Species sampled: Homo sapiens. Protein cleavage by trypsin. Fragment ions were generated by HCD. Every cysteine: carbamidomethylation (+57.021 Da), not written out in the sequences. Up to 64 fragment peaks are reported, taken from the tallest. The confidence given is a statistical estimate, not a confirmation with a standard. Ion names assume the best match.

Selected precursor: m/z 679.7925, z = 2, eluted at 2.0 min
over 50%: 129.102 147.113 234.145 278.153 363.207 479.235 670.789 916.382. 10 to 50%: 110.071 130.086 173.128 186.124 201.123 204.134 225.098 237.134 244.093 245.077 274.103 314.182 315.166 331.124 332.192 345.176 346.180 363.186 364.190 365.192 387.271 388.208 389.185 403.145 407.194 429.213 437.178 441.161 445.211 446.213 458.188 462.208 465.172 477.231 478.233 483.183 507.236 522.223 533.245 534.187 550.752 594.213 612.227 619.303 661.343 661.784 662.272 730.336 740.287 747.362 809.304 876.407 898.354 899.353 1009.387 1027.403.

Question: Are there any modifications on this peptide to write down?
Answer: No, none to report.

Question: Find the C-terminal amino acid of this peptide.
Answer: K (lysine).

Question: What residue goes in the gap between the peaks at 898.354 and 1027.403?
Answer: The distance between the peaks is 129.049, which fits the residue mass of glutamate (E), 129.043.

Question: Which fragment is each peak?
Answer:
147.113	y1 +K
204.134	y2 +G
332.192	y3 +Q
619.303	y6 +SAE
747.362	y7 +Q
876.407	y8 +E
507.236	y9^2 +H
550.752	y10^2 +S
483.183	b4
612.227	b5 +E
740.287	b6 +Q
898.354	b8 +SA
1027.403	b9 +E
129.102	y1-H2O
130.086	y1-NH3
186.124	y2-H2O
314.182	y3-H2O
315.166	y3-NH3
730.336	y7-NH3
465.172	b4-H2O
594.213	b5-H2O
809.304	b7-H2O
1009.387	b9-H2O
670.789	parent-H2O^2
110.071	immonium H

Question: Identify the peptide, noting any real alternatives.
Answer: EESHEQSAEQGK
Reliability: very high

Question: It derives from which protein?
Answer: SPARC-like protein 1 (SPARCL1, Q14515), residues 78 to 89.

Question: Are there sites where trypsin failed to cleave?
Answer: No missed sites.